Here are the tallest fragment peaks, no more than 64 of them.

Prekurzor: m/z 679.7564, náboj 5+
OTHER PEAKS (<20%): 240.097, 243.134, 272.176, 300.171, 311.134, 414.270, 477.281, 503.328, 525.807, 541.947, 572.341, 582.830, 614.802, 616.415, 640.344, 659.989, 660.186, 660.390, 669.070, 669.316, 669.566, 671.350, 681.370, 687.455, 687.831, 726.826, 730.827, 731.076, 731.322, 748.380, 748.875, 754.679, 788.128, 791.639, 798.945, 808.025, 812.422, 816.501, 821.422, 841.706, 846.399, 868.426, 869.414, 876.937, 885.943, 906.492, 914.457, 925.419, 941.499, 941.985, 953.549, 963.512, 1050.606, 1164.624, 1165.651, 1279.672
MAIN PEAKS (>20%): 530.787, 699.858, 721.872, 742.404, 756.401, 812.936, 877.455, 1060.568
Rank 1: SRLNQSQREELGLIEQAYDNPHEALSRIK
Posterior probability: 0.99
Modified residues: none
Formula: C144H236N46O49
Monoisotopic mass: 3393.7389 Da
Share of listed intensity explained: 58%
Protein match: Pre-mRNA-processing-splicing factor 8 (PRPF8, Q6P2Q9)
Protein positions: 854-882
Measured neutral mass: 3393.746 Da
Order not fixed by the main ion series: S1-Q5, S6-E10, S26-K29
Fragment assignments: 756.401 is b13^2, 812.936 is b14^2, 699.858 is b12^2, 877.455 is b15^2, 721.872 is y12^2, 885.943 is y15^2, 821.422 is y14^2, 1050.606 is y9, 876.937 is y15-18^2, 640.344 is y11^2, 300.171 is b5^2, 525.807 is y9^2, 687.455 is y6, 582.830 is y10^2, 748.875 is y13-17^2, 614.802 is b10^2, 816.501 is y7, 812.422 is y14-18^2, 941.499 is b16^2, 503.328 is y4, 477.281 is y8^2, 243.134 is internal EL, 748.380 is y13-18^2, 953.549 is y8, 671.350 is b11^2, 616.415 is y5, 1279.672 is y11

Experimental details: Species: Homo sapiens. Sample conditions: strain: U2OS; treatment: untreated; time: 0 h; extract: His10-SUMO-2 conjugate purification (denaturing). The proteins underwent trypsin digestion. Frag. method: HCD.